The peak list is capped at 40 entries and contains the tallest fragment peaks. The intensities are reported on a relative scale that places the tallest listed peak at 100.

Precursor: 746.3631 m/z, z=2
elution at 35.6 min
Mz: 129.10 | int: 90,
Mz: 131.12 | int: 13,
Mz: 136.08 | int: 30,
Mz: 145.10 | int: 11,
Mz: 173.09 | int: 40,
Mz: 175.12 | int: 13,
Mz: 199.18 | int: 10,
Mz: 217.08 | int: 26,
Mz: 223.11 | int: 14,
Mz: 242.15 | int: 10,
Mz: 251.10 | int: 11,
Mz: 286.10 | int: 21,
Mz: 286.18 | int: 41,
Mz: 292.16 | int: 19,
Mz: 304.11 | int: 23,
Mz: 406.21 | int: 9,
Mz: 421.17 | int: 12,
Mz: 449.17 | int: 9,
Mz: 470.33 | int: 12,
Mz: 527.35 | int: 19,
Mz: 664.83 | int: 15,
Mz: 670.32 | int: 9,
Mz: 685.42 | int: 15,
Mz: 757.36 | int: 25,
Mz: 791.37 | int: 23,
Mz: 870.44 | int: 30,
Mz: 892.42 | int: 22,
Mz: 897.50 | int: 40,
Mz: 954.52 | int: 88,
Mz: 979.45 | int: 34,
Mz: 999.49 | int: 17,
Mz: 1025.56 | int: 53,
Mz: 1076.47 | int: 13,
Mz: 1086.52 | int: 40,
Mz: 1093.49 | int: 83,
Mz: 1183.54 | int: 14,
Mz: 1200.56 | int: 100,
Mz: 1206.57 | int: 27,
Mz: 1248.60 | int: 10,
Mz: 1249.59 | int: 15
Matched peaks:
175.12	y1 +R
757.36	y6
870.44	y7 +I
999.49	y8 +E
1086.52	y9 +S
1200.56	y10 +N
664.83	y11^2+ +K
292.16	b2 +YK
406.21	b3 +N
1183.54	y10-NH3
979.45	b8-NH3
136.08	imm(Y)
Peptide: YKNSEINFSFSR
Match confidence: 99%
Chemical formula: C67H98N18O21 | Calculated monoisotopic mass: 1490.7154 Da | Share of listed intensity explained: 31% | Bond coverage: 7 of 11 | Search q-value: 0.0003 | Protein match: Protein phosphatase Mn(2+)-dependent 1K (PPM1K, Q8N3J5) | Protein's organism: Homo sapiens
Likely also present: TALINSTGEEVAMR [z=2] - b2 173.09, b3 286.18, y7 791.37, y8 892.42, y10 1093.49, y11 1206.57

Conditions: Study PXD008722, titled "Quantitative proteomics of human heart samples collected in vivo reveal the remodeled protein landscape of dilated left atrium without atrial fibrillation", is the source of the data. Organism: Homo sapiens. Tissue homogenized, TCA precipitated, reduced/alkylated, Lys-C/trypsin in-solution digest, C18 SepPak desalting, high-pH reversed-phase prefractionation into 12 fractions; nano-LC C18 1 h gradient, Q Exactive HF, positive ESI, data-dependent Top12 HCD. The sample: material: right atrium biopsy; clinical group: mitral valve regurgitation; fraction: 12. Proteins were proteolysed with trypsin. Fragmentation mode: HCD.